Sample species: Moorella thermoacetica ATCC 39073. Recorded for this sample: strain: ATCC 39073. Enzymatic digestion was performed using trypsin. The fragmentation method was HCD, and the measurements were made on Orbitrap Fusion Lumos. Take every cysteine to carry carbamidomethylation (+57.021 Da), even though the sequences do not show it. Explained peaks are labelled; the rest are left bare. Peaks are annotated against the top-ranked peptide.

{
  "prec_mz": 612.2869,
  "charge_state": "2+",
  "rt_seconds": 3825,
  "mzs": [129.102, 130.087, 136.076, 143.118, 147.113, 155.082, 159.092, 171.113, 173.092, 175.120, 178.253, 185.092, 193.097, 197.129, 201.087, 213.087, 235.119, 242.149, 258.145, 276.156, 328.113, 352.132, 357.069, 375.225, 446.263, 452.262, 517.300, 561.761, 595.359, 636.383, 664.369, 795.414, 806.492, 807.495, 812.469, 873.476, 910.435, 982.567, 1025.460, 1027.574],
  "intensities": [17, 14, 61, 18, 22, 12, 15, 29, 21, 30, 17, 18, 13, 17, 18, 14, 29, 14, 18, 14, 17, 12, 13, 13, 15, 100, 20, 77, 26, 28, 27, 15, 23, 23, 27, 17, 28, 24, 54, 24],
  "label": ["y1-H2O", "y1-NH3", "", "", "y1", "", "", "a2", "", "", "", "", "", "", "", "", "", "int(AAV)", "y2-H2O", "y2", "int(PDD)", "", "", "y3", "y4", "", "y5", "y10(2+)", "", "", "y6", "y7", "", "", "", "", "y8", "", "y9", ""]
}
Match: TPDDMFAAVEK (prob. 0.99)
Theoretical neutral mass: 1222.5540 Da; Precursor mass error: +4.3 ppm; Matched intensity: 40%; Bond coverage: 10 of 10; Cleavage: one end was not made by the enzyme